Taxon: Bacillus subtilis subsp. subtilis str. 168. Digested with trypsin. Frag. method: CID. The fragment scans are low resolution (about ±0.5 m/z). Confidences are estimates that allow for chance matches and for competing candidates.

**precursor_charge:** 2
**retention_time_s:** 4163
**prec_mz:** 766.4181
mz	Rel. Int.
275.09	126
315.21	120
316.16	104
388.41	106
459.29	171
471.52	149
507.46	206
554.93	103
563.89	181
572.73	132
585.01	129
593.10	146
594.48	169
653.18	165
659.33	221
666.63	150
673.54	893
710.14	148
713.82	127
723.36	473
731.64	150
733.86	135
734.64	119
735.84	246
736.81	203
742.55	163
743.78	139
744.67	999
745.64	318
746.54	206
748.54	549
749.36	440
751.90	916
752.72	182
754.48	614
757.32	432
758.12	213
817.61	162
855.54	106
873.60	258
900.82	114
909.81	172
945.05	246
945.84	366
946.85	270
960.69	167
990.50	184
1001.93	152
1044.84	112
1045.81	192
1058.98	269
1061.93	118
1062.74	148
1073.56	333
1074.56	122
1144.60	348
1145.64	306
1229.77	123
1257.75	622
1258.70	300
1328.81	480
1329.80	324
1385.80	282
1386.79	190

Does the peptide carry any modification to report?
No modifications to list.

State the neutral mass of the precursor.
Taking the proton mass 1.00728 off the m/z and then multiplying by 2 gives 1530.822 Da.

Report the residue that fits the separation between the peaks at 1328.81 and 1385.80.
The observed gap, 56.99, agrees with the residue mass of glycine (G), 57.02.

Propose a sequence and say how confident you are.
{"GEGARGMTLSIALAGK": "firm, 99%"}

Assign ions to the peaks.
- y3, 275.09
- b4, 315.21
- y4, 388.41
- y5, 459.29
- b7, 659.33
- y14²⁺, 673.54
- prec-H2O²⁺, 757.32
- y9-H2O or b9-H2O, 855.54
- y9, 873.60
- b11, 1073.56
- b11 M+1, 1074.56
- b12, 1144.60
- b12 M+1, 1145.64
- b13, 1257.75
- b13 M+1, 1258.70
- b14, 1328.81
- b14 M+1, 1329.80
- b15, 1385.80
- b15 M+1, 1386.79